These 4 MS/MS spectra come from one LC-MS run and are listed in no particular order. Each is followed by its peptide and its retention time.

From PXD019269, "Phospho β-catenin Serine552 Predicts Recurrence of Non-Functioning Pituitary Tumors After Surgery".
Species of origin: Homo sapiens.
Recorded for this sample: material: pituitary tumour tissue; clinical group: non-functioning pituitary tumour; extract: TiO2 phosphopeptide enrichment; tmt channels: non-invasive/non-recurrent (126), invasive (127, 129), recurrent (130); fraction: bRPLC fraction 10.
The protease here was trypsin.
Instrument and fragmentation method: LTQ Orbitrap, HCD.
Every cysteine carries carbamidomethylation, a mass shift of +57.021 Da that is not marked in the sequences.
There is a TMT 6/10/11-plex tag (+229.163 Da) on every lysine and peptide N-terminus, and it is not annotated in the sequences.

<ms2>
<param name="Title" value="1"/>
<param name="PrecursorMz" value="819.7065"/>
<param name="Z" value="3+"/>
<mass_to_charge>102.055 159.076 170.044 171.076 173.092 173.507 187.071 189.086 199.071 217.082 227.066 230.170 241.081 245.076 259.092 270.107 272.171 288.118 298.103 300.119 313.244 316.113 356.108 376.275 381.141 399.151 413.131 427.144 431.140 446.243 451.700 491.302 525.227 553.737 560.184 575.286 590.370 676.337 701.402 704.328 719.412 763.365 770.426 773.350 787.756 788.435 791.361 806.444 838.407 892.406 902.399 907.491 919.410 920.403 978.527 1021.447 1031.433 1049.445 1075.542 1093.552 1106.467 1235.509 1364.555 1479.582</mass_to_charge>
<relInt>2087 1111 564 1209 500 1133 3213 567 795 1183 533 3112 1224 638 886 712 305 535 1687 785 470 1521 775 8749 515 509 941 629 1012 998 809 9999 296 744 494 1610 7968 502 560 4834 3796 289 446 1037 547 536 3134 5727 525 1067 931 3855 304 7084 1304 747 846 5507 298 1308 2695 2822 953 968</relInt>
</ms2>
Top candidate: SQ[Deamidated]EESEEGEEDATSEVDK, 0.98
Annotation:
491.302	y2
376.275	y1
590.370	y3
920.403	b6
806.444	y5
1049.445	b7
704.328	b4
907.491	y6
719.412	y4
187.071	internal-EG
791.361	b5
230.170	tag ion
1235.509	b9
1106.467	b8
102.055	imm E
298.103	internal-EEG-H2O
575.286	b3
316.113	internal-EEG
1093.552	y8
978.527	y7
241.081	internal-Q[Deamidated]E-H2O
171.076	internal-TS-H2O
217.082	internal-ES
159.076	internal-EG-CO
892.406	a6
773.350	b5-H2O
431.140	internal-GEED
446.243	b2
1479.582	b11
1364.555	b10
902.399	b6-H2O
259.092	internal-Q[Deamidated]E
1031.433	b7-H2O
199.071	internal-ES-H2O
1021.447	a7
270.107	internal-DAT-H2O
245.076	internal-ED
189.086	internal-TS
701.402	y4-H2O
788.435	y5-H2O
288.118	internal-DAT
227.066	internal-ED-H2O
676.337	a4
173.092	internal-AT
1075.542	y8-H2O
763.365	a5
Recorded at 29.0 min

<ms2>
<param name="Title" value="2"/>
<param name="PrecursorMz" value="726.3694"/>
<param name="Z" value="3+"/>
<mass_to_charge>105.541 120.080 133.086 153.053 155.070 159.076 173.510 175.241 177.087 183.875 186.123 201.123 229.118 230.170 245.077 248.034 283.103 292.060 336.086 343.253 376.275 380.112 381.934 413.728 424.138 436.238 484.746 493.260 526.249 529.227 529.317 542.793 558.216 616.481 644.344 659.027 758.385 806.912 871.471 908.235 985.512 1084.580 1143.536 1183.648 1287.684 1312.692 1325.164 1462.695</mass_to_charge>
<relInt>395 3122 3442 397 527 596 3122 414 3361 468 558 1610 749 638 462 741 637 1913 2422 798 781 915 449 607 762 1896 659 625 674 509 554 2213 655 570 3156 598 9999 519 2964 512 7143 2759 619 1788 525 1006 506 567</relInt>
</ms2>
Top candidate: LGEDNINVVEGNEQFISA, 0.99
Annotation:
758.385	b5
985.512	b7
177.087	y2
644.344	b4
120.080	imm F
871.471	b6
1084.580	b8
1183.648	b9
201.123	internal-IS
1312.692	b10
343.253	b1
229.118	internal-VE
230.170	tag ion
159.076	y2-H2O
529.317	b3
245.077	internal-ED
Recorded at 60.2 min

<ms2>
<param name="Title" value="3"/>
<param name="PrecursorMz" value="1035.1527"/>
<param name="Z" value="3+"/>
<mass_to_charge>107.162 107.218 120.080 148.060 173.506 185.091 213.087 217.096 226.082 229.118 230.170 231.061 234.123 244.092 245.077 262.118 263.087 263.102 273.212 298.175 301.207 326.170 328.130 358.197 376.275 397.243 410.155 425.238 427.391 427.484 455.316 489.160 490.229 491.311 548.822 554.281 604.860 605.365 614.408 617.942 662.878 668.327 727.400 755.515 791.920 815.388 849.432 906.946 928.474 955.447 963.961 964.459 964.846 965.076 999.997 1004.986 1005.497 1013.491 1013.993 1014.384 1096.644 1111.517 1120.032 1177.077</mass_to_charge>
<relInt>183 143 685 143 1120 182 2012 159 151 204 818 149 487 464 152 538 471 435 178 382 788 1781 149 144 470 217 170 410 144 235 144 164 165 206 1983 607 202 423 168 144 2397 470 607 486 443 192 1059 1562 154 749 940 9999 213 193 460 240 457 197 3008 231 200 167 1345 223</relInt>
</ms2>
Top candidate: APKPEDIDEEDDDVPDLVENFDE, 0.99
Annotation:
964.459	b13++
1013.993	b14++
662.878	b8++
213.087	internal-PD
548.822	b6++
326.170	internal-PDL
906.946	b12++
1120.032	b16++
849.432	b11++
230.170	tag ion
301.207	b1
955.447	b13-H2O++
120.080	imm F
727.400	b9++
554.281	internal-PDLVE
262.118	internal-NF
234.123	internal-NF-CO
755.515	b3
263.087	y2
668.327	internal-PDLVEN
244.092	internal-EN
791.920	b10++
263.102	internal-FD
605.365	b7++
425.238	internal-VPDL
1004.986	b14-H2O++
491.311	b5++
229.118	internal-DI
1096.644	b6
185.091	internal-PD-CO
273.212	a1
410.155	y3
1111.517	b16-NH3++
490.229	internal-VENF
245.077	y2-H2O
226.082	internal-EN-H2O
231.061	internal-DD
455.316	internal-PK
148.060	y1
Recorded at 59.2 min

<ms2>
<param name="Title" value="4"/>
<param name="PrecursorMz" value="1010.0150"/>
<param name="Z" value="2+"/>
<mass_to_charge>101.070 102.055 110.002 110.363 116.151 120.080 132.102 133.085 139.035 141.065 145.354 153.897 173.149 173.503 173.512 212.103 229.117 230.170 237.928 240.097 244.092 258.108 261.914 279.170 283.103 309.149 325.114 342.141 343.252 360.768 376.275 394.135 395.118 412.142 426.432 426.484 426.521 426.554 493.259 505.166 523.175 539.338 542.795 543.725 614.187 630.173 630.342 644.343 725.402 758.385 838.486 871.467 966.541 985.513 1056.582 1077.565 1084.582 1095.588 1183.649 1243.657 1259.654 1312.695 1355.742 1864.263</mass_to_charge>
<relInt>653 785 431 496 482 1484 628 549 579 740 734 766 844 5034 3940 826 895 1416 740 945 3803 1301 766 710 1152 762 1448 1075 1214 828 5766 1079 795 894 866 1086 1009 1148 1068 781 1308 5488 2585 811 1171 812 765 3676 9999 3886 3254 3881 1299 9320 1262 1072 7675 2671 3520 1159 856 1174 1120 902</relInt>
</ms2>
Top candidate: LGEDNINVVEGNEQFI, 0.99
Annotation:
985.513	b7
1084.582	b8
758.385	b5
871.467	b6
644.343	b4
1183.649	b9
120.080	imm F
230.170	tag ion
1056.582	a8
343.252	b1
1312.695	b10
102.055	imm E
279.170	y2
101.070	imm Q
132.102	y1
Recorded at 63.5 min